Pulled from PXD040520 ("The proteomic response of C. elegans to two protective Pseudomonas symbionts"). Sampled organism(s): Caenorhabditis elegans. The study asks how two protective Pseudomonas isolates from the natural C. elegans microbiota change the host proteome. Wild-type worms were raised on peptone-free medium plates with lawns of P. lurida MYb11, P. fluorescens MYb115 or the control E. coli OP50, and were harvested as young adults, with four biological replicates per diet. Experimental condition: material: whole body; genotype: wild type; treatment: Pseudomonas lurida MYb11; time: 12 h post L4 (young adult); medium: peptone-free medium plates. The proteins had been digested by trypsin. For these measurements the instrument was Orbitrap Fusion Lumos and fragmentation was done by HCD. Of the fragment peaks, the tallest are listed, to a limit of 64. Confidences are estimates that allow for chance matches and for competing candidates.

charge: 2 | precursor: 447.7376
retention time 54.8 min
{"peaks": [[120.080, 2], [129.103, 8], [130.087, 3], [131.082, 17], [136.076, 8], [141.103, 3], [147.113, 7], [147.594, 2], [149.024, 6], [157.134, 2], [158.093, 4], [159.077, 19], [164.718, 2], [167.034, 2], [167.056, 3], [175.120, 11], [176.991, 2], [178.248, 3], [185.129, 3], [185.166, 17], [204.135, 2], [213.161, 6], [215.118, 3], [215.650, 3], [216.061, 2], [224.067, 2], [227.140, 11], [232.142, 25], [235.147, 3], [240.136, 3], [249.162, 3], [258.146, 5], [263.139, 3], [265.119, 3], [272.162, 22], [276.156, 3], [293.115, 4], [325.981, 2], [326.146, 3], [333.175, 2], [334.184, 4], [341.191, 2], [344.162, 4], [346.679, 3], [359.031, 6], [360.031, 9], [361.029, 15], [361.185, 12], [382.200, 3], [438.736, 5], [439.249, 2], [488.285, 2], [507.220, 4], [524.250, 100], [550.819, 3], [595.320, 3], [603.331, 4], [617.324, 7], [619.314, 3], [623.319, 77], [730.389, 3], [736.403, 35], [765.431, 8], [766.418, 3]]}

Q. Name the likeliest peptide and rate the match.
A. {"SALVYEGR": 0.99}

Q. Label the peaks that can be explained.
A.
  524.250 y(4)
  623.319 y(5)
  736.403 y(6)
  232.142 y(2)
  272.162 b(3)
  159.077 b(2)
  131.082 a(2)
  185.166 LV-28 internal
  361.185 y(3)
  175.120 y(1)
  136.076 Y immonium
  213.161 LV internal
  438.736 p-18(2+)
  344.162 y(3)-17
  507.220 y(4)-17
  158.093 y(1)-17
  293.115 YE internal
  235.147 VY-28 internal
  185.129 AL internal
  265.119 YE-28 internal
  215.118 y(2)-17
  263.139 VY internal
  157.134 AL-28 internal

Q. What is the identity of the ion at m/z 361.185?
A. m/z 361.185: y(3), the last 3 residues (EGR), charge 1+.

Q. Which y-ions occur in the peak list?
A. y1, y2, y3, y4, y5 and y6.